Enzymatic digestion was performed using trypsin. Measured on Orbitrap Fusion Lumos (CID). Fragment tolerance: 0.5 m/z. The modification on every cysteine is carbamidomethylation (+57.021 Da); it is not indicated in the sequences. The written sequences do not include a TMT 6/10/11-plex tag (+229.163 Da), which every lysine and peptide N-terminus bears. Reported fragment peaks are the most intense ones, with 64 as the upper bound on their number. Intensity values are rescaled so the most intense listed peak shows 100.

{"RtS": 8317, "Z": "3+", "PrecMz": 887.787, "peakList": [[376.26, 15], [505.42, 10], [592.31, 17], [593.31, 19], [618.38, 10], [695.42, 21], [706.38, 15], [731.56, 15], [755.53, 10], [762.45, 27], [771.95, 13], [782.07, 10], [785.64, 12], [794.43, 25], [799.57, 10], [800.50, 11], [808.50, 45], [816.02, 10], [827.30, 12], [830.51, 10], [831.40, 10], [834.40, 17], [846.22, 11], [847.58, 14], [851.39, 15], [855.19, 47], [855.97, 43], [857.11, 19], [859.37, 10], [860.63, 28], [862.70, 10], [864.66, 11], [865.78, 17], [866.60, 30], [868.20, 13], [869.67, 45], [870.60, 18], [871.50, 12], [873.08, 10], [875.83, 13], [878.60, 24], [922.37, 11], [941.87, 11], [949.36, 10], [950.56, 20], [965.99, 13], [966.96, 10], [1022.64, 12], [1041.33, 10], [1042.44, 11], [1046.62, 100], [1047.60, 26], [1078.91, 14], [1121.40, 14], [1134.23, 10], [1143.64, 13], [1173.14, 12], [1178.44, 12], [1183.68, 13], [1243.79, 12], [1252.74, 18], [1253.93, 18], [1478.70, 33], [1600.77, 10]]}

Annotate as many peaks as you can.
mz,ion
376.26,y1 +K
505.42,y2 +E
618.38,y3 +L
731.56,y4 +L
878.60,y5 +F
1046.62,y7 +PA
1183.68,y8 +H
950.56,y15++
1173.14,y19++
762.45,b5
922.37,b6 +C
1121.40,b8 +AQ
1178.44,b9 +G
1478.70,b12 +QTA
808.50,b13++ +H
965.99,b16++ +PAF
1022.64,b17++ +L
1143.64,b19++ +LE
860.63,y5-H2O
695.42,b11-H2O++
799.57,b13-H2O++
1047.60,y7 isotope

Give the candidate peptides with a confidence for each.
SICGDCAQGQTAHPAFLLEK (99%)

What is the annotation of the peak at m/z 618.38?
The ion y3 gives the peak at m/z 618.38; it corresponds to the last 3 residues (LEK), charge 1+.

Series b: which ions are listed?
b5, b6, b8, b9, b12, b13, b16, b17 and b19.